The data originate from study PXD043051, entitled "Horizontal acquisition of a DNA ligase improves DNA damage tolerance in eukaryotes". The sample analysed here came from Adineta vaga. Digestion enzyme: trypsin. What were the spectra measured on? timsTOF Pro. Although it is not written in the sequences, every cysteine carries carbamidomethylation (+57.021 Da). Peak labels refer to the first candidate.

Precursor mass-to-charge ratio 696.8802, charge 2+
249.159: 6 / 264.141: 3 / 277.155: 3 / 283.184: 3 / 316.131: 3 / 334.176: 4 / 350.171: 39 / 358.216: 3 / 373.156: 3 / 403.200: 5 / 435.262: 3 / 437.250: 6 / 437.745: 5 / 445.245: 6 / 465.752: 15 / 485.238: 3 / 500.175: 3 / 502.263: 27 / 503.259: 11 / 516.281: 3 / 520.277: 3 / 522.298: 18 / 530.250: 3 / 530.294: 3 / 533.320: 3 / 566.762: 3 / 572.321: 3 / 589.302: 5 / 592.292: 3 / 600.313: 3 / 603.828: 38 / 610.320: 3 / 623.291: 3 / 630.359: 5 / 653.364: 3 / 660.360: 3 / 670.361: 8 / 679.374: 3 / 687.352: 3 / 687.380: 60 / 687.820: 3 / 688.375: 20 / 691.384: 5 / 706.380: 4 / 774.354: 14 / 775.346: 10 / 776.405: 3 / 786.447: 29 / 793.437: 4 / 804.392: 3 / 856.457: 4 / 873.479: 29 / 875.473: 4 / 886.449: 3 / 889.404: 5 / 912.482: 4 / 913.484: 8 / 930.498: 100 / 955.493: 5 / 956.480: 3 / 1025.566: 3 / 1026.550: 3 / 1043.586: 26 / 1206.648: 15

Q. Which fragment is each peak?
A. 930.498 (y9), 687.380 (y6), 350.171 (b3), 603.828 (y11^2), 786.447 (y7), 873.479 (y8), 502.263 (y4), 1043.586 (y10), 522.298 (y10^2), 1206.648 (y11), 465.752 (y9^2), 913.484 (y9-NH3), 445.245 (b4-H2O), 249.159 (internal YI-CO), 589.302 (b6-H2O), 630.359 (y5), 856.457 (y8-NH3), 912.482 (y9-H2O), 706.380 (b7), 334.176 (internal YIG), 277.155 (internal YI), 1026.550 (y10-NH3), 520.277 (b5), 1025.566 (y10-H2O), 653.364 (y12^2), 485.238 (y4-NH3)

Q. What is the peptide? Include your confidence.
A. SVYIGSVGKPTER
Probability: 99%

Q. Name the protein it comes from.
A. Probable ATP-dependent RNA helicase DDX23 (EDS130_LOCUS7386, A0A813WAY8, Adineta ricciae), residues 538 to 550; it is shared, with other genes numbering 8.

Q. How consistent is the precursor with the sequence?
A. The deviation from the calculated m/z of 696.8777 is +3.6 ppm.